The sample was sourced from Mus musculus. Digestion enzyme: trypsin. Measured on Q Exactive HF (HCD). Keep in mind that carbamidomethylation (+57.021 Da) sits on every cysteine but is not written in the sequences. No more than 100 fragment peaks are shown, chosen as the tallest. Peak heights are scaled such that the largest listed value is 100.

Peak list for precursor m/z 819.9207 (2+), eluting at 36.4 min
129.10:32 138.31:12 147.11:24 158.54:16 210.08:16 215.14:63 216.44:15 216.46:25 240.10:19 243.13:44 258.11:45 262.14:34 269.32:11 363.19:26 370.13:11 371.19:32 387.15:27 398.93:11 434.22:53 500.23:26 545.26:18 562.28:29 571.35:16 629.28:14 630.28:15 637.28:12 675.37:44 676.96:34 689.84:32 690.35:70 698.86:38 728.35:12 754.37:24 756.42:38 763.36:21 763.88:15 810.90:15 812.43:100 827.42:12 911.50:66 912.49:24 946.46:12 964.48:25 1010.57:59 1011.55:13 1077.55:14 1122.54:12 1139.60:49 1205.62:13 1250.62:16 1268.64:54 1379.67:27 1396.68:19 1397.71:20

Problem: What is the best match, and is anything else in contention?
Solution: LEQEEVVHLQATDK (confidence 99%)

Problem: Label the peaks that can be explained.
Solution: {"129.10": "y1-H2O", "147.11": "y1", "215.14": "a2", "240.10": "int(EQ-H2O)", "243.13": "b2", "258.11": "int(EQ)", "262.14": "y2", "363.19": "y3", "371.19": "b3", "387.15": "int(EQE)", "434.22": "y4", "500.23": "b4", "545.26": "y5-NH3", "562.28": "y5", "629.28": "b5", "675.37": "y6", "689.84": "y12-H2O++", "690.35": "y12-NH3++", "698.86": "y12++", "728.35": "b6", "754.37": "y13-H2O++", "812.43": "y7", "827.42": "b7", "911.50": "y8", "946.46": "b8-H2O", "964.48": "b8", "1010.57": "y9", "1077.55": "b9", "1139.60": "y10", "1205.62": "b10", "1250.62": "y11-H2O", "1268.64": "y11", "1379.67": "y12-NH3"}

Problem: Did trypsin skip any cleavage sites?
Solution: No missed cleavages.

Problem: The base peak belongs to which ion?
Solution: The identity of the m/z 812.43 peak is y7: the last 7 residues (HLQATDK), charge 1+.

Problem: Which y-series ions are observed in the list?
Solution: y1, y2, y3, y4, y5, y6, y7, y8, y9, y10, y11 and y12.

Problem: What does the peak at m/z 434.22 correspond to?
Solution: Assignment for m/z 434.22: y4, i.e. the last 4 residues (ATDK), charge 1+.